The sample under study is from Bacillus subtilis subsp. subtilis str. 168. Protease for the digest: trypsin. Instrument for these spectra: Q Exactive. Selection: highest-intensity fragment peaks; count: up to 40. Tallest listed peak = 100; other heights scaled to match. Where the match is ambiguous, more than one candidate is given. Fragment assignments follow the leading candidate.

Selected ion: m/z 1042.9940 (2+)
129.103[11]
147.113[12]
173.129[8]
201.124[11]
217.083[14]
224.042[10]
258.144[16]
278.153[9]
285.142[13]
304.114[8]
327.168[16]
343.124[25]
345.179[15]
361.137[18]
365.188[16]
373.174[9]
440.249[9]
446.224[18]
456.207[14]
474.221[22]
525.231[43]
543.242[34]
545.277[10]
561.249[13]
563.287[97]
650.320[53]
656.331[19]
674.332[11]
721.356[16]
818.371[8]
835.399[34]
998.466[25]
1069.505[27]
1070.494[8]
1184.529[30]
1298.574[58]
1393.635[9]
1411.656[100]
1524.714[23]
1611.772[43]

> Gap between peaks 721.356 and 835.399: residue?
gap=114.043; residue=asparagine (N); residue mass=114.043

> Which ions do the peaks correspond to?
  129.103 y1-H2O
  147.113 y1
  173.129 LS-CO internal
  201.124 LS internal
  217.083 b2
  258.144 SGL internal
  278.153 y2
  304.114 b3
  343.124 b4-H2O
  345.179 SGLS internal
  361.137 b4
  365.188 y3
  373.174 DSGL internal
  446.224 a5
  456.207 b5-H2O
  474.221 b5
  543.242 b6-H2O
  545.277 y5-H2O
  561.249 b6
  563.287 y5
  650.320 y6
  656.331 b7-H2O
  674.332 b7
  721.356 y7
  818.371 y8-NH3
  835.399 y8
  998.466 y9
  1069.505 y10
  1070.494 b11-NH3
  1184.529 y11
  1298.574 y12
  1393.635 y13-H2O
  1411.656 y13
  1611.772 y15

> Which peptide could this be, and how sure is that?
TDSGLSIINDAYNASPTSMK (prob. 99%)

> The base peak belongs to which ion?
For m/z 1411.656, the assignment is y13: the last 13 residues (INDAYNASPTSMK), charge 1+.

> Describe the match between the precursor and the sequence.
Calculated m/z 1042.9939 implies an error of +0.1 ppm.

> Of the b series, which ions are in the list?
b2, b3, b4, b5, b6 and b7.

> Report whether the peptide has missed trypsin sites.
None were missed.